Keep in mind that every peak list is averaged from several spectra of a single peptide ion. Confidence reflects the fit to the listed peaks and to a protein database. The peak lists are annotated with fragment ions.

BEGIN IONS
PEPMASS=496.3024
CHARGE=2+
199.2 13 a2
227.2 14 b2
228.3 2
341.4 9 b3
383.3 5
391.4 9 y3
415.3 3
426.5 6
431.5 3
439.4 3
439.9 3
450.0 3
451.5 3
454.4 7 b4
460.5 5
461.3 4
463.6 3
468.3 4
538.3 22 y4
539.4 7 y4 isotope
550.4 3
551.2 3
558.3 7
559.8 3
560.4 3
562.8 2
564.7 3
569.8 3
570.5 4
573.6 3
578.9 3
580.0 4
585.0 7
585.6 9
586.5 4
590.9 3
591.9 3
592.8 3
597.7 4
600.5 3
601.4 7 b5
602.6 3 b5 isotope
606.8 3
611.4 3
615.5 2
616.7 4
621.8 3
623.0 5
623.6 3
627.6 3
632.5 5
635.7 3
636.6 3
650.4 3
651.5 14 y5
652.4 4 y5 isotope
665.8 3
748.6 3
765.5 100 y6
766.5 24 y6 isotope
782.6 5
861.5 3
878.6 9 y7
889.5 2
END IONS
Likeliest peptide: ILNIFPFK
Assignment confidence: 99%
Could also be: -
Modifications: none
Bond coverage: 5 of 7
From protein: Phospholipid-transporting ATPase neo1 (neo1, Q10309)
Organism: Schizosaccharomyces pombe
Stretches of unproven order: P6-K8

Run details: organism=Schizosaccharomyces pombe. Ions fragmented via CID. MS2 resolution: low (0.5 m/z tolerance).